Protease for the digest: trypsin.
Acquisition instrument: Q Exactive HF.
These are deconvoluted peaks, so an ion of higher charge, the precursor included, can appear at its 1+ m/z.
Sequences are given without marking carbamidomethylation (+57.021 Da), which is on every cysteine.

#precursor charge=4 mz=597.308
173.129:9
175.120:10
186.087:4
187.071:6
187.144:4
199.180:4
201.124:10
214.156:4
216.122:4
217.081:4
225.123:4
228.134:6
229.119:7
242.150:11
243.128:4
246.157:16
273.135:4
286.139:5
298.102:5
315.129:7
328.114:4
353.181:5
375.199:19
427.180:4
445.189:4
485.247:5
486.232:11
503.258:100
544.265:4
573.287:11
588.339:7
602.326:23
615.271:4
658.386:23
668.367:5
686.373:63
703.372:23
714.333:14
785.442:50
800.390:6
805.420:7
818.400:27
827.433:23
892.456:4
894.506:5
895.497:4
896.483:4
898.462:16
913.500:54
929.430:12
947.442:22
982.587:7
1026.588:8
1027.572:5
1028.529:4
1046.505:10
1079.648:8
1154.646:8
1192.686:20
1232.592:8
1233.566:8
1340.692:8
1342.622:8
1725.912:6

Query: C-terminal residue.
Arginine [R].

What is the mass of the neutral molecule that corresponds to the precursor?
2385.203 Da [(m/z − 1.00728) × 4].

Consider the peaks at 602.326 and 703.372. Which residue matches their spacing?
The peaks are 101.046 apart, matching threonine (T) with residue mass 101.048.

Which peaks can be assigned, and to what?
175.12 y1; 246.16 y2; 375.20 y3; 503.26 y4; 602.33 y5; 703.37 y6; 818.40 y7; 947.44 y8; 1046.51 y9; 1232.59 y11; 573.29 b5; 686.37 b6; 785.44 b7; 913.50 b8; 1026.59 b9; 1154.65 b10; 1340.69 b12; 485.25 y4-H2O; 486.23 y4-NH3; 243.13 y4-H2O(2+); 800.39 y7-H2O; 929.43 y8-H2O; 1342.62 y12-H2O; 898.46 y16-H2O(2+); 668.37 b6-H2O; 895.50 b8-H2O; 896.48 b8-NH3; 173.13 int(TV-CO); 186.09 int(QG); 187.07 int(GE); 201.12 int(TV); 214.16 int(QI-CO); 217.08 int(ES); 228.13 int(VQ); 229.12 int(DL); 242.15 int(QI); 286.14 int(GEV); 315.13 int(QGE)

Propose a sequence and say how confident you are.
1. KLESDLVQIQGEVEDTVQEAR, 99%